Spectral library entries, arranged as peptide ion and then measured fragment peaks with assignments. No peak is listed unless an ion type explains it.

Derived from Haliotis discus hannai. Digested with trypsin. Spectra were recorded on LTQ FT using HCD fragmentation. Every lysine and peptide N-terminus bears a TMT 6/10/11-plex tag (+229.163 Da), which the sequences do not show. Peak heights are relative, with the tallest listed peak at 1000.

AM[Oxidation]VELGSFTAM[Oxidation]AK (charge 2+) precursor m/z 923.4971
120.081 <25> imm. F
230.170 <1000> intact tag
273.212 <308> a1
301.207 <455> b1
376.275 <424> y1
384.244 <304> b2-CH4SO
429.302 <296> y2-H2O
447.312 <353> y2
448.242 <208> b2
483.312 <219> b3-CH4SO
519.316 <114> a3
530.349 <312> y3-CH4SO
547.311 <80> b3
594.347 <52> y3
601.386 <213> y4-CH4SO
612.354 <559> b4-CH4SO
648.357 <33> y4-NH3
665.384 <55> y4
676.353 <187> b4
702.434 <189> y5-CH4SO
725.438 <254> b5-CH4SO
761.441 <37> a5
766.431 <31> y5
782.460 <153> b6-CH4SO
789.437 <72> b5
846.454 <40> b6
849.502 <140> y6-CH4SO
869.490 <137> b7-CH4SO
891.496 <632> precursor-CH4SO²⁺
905.496 <25> a7
913.501 <26> y6
933.489 <37> b7
936.534 <109> y7-CH4SO
993.555 <318> y8-CH4SO
1000.536 <28> y7
1016.561 <77> b8-CH4SO
1052.563 <38> a8
1057.555 <61> y8
1080.560 <27> b8
1106.640 <170> y9-CH4SO
1117.608 <88> b9-CH4SO
1170.635 <61> y9
1188.645 <75> b10-CH4SO
1235.683 <153> y10-CH4SO
1252.646 <26> b10
1334.752 <62> y11-CH4SO
Probability correct: 99%